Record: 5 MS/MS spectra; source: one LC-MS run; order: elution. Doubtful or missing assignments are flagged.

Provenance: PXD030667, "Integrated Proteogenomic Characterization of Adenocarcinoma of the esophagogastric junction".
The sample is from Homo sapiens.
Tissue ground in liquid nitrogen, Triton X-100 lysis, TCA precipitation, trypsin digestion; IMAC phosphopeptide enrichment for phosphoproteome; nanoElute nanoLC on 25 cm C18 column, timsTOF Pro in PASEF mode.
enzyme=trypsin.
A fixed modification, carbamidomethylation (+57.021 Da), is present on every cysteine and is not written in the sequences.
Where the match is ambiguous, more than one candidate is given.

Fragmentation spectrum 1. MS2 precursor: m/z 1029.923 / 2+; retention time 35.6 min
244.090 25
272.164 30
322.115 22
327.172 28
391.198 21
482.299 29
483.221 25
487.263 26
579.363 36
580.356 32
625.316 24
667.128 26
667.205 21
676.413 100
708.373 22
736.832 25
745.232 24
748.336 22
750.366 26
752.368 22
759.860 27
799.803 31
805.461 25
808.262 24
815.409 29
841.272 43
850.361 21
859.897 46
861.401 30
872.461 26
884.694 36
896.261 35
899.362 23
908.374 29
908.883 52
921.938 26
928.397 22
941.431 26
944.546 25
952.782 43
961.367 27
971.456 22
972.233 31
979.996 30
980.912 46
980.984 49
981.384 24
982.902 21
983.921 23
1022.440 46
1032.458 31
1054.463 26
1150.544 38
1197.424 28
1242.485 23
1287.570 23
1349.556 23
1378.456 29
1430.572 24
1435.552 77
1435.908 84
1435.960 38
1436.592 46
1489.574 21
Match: DQPAASGDS[+79.9663]DDDEPPPLPR
Confidence in the match: 0.65
Could also be: DQPAAS[+79.9663]GDSDDDEPPPLPR (0.25); none of these (0.10)
Annotation for the first candidate:
244.090,b2
482.299,y4
483.221,b5
579.363,y5
676.413,y6
805.461,y7
899.362,y17-18^2
908.374,y17^2
908.883,y17^2 M+1
980.912,precursor-98^2
1150.544,y10
1489.574,y13

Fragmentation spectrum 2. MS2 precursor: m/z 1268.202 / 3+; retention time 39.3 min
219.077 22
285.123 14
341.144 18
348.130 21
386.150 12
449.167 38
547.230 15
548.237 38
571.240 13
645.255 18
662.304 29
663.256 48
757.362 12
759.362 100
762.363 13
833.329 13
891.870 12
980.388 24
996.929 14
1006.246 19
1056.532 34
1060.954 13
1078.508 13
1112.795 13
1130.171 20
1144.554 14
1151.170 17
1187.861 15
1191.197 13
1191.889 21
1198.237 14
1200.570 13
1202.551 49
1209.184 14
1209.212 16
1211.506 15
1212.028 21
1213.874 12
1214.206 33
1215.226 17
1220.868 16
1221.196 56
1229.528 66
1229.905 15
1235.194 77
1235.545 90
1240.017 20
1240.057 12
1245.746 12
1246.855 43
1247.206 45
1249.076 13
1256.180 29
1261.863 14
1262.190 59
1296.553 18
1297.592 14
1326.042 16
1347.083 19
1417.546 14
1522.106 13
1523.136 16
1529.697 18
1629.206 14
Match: M[+15.9949]AETVDTSEMVNGATEQRTSS[+79.9663]KES[+79.9663]SPIPSPTSDR isolated at M+1
Confidence in the match: 0.25
Could also be: M[+15.9949]AETVDTSEMVNGATEQRTS[+79.9663]SKES[+79.9663]SPIPSPTSDR isolated at M+1 (0.20); M[+15.9949]AETVDTSEMVNGATEQRTSSKES[+79.9663]S[+79.9663]PIPSPTSDR isolated at M+1 (0.10); M[+15.9949]AETVDTSEMVNGATEQRT[+79.9663]SSKES[+79.9663]SPIPSPTSDR isolated at M+1 (0.05); none of these (0.40)
Annotation for the first candidate:
219.077,b2
449.167,b4
548.237,b5
645.255,b6-18
662.304,y6
663.256,b6
759.362,y7
833.329,b8-18
980.388,b9
1056.532,y10
1235.194,precursor-98^3
1261.863,precursor-18^3
1262.190,precursor-17^3
1296.553,y23^2
1522.106,b27^2

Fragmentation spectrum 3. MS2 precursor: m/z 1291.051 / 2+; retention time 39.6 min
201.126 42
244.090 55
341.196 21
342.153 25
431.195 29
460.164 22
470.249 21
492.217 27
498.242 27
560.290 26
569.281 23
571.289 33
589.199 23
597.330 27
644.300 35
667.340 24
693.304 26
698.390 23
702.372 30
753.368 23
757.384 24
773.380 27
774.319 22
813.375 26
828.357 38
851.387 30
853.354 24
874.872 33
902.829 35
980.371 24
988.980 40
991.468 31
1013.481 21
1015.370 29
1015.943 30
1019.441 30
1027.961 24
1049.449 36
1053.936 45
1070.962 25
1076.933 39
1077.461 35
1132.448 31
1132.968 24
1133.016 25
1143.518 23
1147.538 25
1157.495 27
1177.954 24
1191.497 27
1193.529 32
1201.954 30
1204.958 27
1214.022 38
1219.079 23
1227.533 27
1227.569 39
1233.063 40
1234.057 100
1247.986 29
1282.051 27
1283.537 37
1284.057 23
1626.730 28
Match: SLVESVSSS[+79.9663]PNKESNEEEQVWH
Confidence in the match: 0.25
Could also be: SLVESVSS[+79.9663]SPNKESNEEEQVWH (0.15); S[+79.9663]LVESVSSSPNKESNEEEQVWH (0.05); none of these (0.55)
Annotation for the first candidate:
201.126,b2
342.153,y2
569.281,y4
597.330,b6-18
702.372,b7
813.375,y13^2
1027.961,y18-98^2
1070.962,b19^2
1076.933,y18^2
1132.448,y19-18^2
1132.968,y19-17^2
1157.495,y9
1282.051,precursor-18^2

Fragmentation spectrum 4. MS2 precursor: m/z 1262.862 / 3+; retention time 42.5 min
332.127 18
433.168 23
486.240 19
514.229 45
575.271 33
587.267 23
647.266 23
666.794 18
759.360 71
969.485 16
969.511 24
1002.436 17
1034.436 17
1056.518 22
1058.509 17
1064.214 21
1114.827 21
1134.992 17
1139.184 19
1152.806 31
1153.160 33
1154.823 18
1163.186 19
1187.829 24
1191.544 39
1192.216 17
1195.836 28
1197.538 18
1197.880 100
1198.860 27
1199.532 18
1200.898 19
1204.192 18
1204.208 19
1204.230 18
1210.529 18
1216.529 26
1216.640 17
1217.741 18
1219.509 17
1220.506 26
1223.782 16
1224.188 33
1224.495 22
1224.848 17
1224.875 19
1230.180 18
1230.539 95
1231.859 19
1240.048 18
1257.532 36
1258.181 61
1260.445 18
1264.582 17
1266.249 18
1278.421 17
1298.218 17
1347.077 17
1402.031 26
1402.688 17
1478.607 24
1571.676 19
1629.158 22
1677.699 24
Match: MAETVDTS[+79.9663]EMVNGATEQRTSSKES[+79.9663]SPIPSPTSDR isolated at M+1
Confidence in the match: 0.20
Could also be: MAETVDT[+79.9663]SEMVNGATEQRTSSKES[+79.9663]SPIPSPTSDR isolated at M+1 (0.05); MAETVDTS[+79.9663]EMVNGATEQRTSS[+79.9663]KESSPIPSPTSDR isolated at M+1 (0.05); none of these (0.70)
Annotation for the first candidate:
332.127,b3
433.168,b4
514.229,b5-18
575.271,y5
647.266,b6
759.360,y7
969.511,y9
1056.518,y10
1199.532,y22^2

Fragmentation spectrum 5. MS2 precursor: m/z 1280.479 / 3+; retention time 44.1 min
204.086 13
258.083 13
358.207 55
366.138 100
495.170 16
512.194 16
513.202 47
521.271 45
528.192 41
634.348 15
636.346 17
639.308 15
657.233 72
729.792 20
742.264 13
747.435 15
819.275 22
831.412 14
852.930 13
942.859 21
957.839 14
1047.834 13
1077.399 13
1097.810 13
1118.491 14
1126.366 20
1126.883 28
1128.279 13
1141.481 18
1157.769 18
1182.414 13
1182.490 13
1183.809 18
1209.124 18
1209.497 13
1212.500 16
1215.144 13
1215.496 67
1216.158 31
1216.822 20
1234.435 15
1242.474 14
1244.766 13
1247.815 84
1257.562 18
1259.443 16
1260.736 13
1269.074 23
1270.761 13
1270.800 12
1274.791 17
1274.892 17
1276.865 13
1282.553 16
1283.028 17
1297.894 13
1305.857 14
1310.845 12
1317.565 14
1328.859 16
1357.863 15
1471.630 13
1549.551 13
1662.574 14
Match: T[+79.9663]GEEREEEEEEQIS[+79.9663]ESES[+79.9663]EDEENEIIYNPK
Confidence in the match: 0.15
Could also be: T[+79.9663]GEEREEEEEEQIS[+79.9663]ES[+79.9663]ESEDEENEIIYNPK (0.15); TGEEREEEEEEQIS[+79.9663]ES[+79.9663]ES[+79.9663]EDEENEIIYNPK (0.10); T[+79.9663]GEEREEEEEEQISES[+79.9663]ES[+79.9663]EDEENEIIYNPK (0.10); none of these (0.50)
Annotation for the first candidate:
358.207,y3
521.271,y4
634.348,y5
747.435,y6
1077.399,y17-18^2
1247.815,precursor-98^3
1274.791,precursor-17^3